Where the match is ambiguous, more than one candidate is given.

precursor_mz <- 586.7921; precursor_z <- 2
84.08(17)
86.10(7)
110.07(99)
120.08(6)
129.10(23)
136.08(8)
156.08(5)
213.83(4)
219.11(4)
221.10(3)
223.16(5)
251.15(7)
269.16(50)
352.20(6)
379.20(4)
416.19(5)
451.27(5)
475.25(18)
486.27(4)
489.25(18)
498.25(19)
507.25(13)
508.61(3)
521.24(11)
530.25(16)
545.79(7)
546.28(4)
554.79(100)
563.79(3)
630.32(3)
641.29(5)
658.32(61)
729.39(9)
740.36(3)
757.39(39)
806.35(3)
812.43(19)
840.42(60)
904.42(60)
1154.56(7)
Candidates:
* RLSEGDVM[+15.9949]HL (99%)
Mods: oxidation on M8; Calculated mass: 1171.5656 Da; Precursor error: +3.5 ppm; Matched intensity: 72%; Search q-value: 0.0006; Source protein: Melanoma antigen preferentially expressed in tumors (PRAME, P78395); Residues: 333-342
Annotated peaks: Imm-L/I = 86.10, Imm-H = 110.07, y2-H2O = 251.15, y2 = 269.16, y3-CH4SO = 352.20, b7(2+) = 379.20, y3 = 416.19, y4-CH4SO = 451.27, b4 = 486.27, b9(2+) = 521.24, precursor-CH4SO(2+) = 554.79, a6 = 630.32, b6-NH3 = 641.29, b6 = 658.32, a7 = 729.39, b7-NH3 = 740.36, b7 = 757.39, b8-CH4SO = 840.42, b8 = 904.42

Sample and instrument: The specimen is from Homo sapiens. Sample details: extract: MHC class I immunoprecipitated peptides. Take into account that no protease digestion was applied to these peptides. Note that the instrument was orbitrap.